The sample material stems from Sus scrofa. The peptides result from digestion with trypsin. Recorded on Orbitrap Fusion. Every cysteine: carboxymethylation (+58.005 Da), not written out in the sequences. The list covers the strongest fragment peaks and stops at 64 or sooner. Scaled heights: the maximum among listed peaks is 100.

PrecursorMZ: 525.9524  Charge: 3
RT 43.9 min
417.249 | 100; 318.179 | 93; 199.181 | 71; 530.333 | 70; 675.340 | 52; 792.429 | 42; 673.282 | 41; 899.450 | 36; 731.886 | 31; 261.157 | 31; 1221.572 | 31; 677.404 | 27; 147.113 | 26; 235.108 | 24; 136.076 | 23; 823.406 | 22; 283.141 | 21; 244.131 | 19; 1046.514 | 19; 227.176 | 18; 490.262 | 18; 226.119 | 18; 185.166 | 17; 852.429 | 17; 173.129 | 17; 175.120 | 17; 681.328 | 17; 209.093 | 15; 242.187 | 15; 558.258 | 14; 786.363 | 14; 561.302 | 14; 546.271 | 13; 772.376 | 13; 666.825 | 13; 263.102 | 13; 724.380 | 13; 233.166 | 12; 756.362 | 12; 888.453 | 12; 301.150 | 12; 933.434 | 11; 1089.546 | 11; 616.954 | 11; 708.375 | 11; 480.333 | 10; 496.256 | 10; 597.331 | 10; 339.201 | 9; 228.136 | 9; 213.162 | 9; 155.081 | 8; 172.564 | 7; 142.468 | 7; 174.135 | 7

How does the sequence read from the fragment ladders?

For the precursor at m/z 525.9524 in charge state 3+, the neutral mass is 1574.835 Da.

Reading from the C-terminal end, the y series starts at water plus a proton (19.018):
y1 147.113: +128.095 = K
y2 261.157: +114.044 = N
y3 318.179: +57.022 = G
y4 417.249: +99.070 = V
y5 530.333: +113.084 = L/I
y6 677.404: +147.071 = F
y7 792.429: +115.025 = D
y 1221.572: +429.143 = an open gap
Mass difference, last y ion to MH+: 354.27 = an open gap

b series, N-terminal residue first, counted from a proton (1.007):
b2 227.176: +226.169 = a gap consistent with L/I + L/I
b 899.450: +672.274 = an open gap
b 1046.514: +147.064 = F

From b 227.176, y 1221.572 and the neutral mass: 128.10 = K

Together the steps give {226.169}K{429.143}DFLVGNK, with each open stretch written as its mass. L stands for leucine or isoleucine, which have the same mass.

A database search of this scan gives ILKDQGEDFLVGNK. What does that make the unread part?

226.169: IL, 226.168 by calculation
429.143: DQGE, 429.150 by calculation
The whole peptide comes to 1574.830 Da, against 1574.835 measured.

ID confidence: confident
Peak assignments:
y1	147.113
y2	261.157
y3	318.179
y4	417.249
y5	530.333
y6	677.404
y6++	339.201
y7	792.429
y11	1221.572
y12++	675.340
y13++	731.886
b2	227.176
b8	899.450
b9	1046.514
y2-NH3	244.131
y3-NH3	301.150
y12-NH3++	666.825
a2	199.181
internal LV-CO	185.166
internal LV	213.162
internal DF-CO	235.108
internal LK	242.187
internal DF	263.102